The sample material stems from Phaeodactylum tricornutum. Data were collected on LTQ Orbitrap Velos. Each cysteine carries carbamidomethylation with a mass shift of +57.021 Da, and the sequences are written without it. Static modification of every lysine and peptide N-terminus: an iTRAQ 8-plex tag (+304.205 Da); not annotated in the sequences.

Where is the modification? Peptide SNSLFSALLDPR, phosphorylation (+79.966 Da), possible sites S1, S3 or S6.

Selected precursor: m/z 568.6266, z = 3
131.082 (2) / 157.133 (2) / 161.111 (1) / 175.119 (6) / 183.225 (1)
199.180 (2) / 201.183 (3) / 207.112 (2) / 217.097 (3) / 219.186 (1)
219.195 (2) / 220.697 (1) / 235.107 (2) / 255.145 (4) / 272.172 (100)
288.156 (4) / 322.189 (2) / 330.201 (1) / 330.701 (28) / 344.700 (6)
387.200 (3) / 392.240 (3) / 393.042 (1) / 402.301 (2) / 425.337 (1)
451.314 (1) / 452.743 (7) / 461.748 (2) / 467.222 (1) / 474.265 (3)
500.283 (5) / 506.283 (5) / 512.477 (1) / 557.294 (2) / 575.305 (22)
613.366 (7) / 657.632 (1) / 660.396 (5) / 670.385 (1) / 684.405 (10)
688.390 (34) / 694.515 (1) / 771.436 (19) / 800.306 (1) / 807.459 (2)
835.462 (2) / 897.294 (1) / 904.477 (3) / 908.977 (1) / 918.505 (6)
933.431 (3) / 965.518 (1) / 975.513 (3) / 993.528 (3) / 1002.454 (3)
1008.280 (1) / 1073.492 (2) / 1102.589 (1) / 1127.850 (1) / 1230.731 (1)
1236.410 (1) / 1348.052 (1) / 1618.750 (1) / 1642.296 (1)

Judged by b(1) at 392.240 and b(2) at 506.283, the fit is to S3 and not to S1. A modification at S3 accounts for y(7) at 771.436, y(8) at 918.505 and b(5) at 933.431, whereas one at S6 does not. With the modification at S3, the peptide reads SNS[+79.9663]LFSALLDPR.

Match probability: 99%
Annotation: 175.12 is y(1) +R, 272.17 is y(2) +P, 387.20 is y(3) +D, 500.28 is y(4) +L, 613.37 is y(5) +L, 684.41 is y(6) +A, 771.44 is y(7) +S, 918.51 is y(8) +F, 392.24 is b(1) +S, 506.28 is b(2) +N, 933.43 is b(5) +S[+79.9663]LF, 255.15 is y(2)-NH3, 575.31 is b(3)-H3PO4, 688.39 is b(4)-H3PO4, 835.46 is b(5)-H3PO4, 1002.45 is b(6)-H2O, 993.53 is b(7)-H3PO4, 1073.49 is b(7)-H2O, 207.11 is int FS-CO, 217.10 is int FS-H2O, 235.11 is int FS